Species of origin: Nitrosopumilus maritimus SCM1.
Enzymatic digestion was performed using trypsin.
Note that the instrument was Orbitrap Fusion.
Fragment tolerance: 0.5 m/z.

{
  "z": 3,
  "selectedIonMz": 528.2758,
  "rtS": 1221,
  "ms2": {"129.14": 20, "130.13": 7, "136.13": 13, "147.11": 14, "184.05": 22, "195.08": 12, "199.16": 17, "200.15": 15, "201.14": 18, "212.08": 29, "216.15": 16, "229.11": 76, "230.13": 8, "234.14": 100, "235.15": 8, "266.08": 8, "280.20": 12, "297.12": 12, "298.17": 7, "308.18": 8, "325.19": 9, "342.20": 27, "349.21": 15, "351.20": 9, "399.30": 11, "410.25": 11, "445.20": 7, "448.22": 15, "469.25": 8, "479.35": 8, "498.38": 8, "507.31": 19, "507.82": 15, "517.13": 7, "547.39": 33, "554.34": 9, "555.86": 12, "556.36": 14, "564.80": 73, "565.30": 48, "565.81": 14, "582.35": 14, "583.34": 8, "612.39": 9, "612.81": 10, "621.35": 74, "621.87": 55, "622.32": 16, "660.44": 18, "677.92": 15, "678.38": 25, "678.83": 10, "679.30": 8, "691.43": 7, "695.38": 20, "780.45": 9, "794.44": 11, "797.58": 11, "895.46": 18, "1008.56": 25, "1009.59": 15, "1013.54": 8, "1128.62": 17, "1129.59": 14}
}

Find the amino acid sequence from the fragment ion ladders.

In neutral form, the 3+ precursor at m/z 528.2758 has a mass of 1581.806 Da.

y series, read from the C-terminus, beginning at water plus a proton (19.018):
y1 147.11: +128.09 = K/Q
y2 234.14: +87.03 = S
y3 349.21: +115.07 = D
y4 448.22: +99.01 = V
y5 547.39: +99.17 = V
y6 660.44: +113.05 = L/I
y7 797.58: +137.14 = H
y9 1013.54: +215.96 = tentatively D + T, or E + S, order unknown
y10 1128.62: +115.08 = D
Taking the last y ion from MH+ leaves 454.19 = unidentified residues

The b-ion series, read from the N-terminus, with a start of 1.007 (one proton):
b2 229.11: +228.10 = tentatively D + L/I, or E + V, or M + P, or N + N, order unknown
b3 342.20: +113.09 = L/I

Given the precursor mass, the b ion at 342.20 and the y ion at 1128.62 break bonds that are 113.00 apart: L/I

These singly charged ions give only part of the sequence: [228.10]LLD[215.96]HLVVDS(K/Q). Mass does not tell L from I, so L stands for either.

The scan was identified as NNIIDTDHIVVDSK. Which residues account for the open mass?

228.10 = NN (calculated 228.086)
215.96 = TD (calculated 216.075)
The whole peptide comes to 1581.800 Da, against 1581.806 measured.

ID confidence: 0.99
Assignments: 129.14: y1-H2O, 147.11: y1, 201.14: a2, 212.08: b2-NH3, 216.15: y2-H2O, 229.11: b2, 234.14: y2, 325.19: b3-NH3, 342.20: b3, 349.21: y3, 399.30: y7++, 448.22: y4, 498.38: y9-H2O++, 507.31: y9++, 547.39: y5, 555.86: y10-H2O++, 564.80: y10++, 612.39: y11-H2O++, 621.35: y11++, 660.44: y6, 677.92: y12++, 780.45: y7-NH3, 797.58: y7, 895.46: y8-NH3 or a8, 1013.54: y9, 1128.62: y10, 1129.59: y10 isotope